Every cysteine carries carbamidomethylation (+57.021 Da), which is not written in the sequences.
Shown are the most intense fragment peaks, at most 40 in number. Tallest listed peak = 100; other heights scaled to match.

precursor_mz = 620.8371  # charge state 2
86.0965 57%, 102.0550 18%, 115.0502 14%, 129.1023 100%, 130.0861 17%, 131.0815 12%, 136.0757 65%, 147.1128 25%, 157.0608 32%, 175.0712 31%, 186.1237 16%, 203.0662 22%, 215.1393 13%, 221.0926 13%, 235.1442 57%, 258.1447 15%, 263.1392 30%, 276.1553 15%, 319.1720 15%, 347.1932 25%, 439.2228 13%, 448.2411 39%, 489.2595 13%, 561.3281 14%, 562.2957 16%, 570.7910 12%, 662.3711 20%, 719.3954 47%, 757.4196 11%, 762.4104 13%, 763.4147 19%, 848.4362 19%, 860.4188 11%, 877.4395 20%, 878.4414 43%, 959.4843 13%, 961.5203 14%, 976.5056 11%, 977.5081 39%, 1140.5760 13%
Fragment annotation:
- y1+, 147.1128
- y2+, 276.1553
- y3+, 347.1932
- y4+, 448.2411
- y5+, 561.3281
- b1+, 157.0608
- y1-H2O+, 129.1023
- y1-NH3+, 130.0861
- y2-H2O+, 258.1447
- Imm-L/I, 86.0965
- Imm-E, 102.0550
Ranking:
1. (ac)-NN(deam)VIVPLTAEK	80%
2. (ac)-N(deam)NVIVPLTAEK	10%
The site of the modification is ambiguous.
Measured neutral mass: 1239.660 Da

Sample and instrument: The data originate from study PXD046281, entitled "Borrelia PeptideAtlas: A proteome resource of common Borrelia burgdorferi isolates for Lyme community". Sample origin: Borreliella burgdorferi. Proteome resource for common Borrelia burgdorferi isolates, built from total proteome, secretome and membrane proteome datasets of laboratory and infective isolates grown under different conditions. These runs cover B31 in stationary phase, surface-biotinylated membrane proteome of B31-5A4, and a high pH fractionated total proteome of B31-5A4.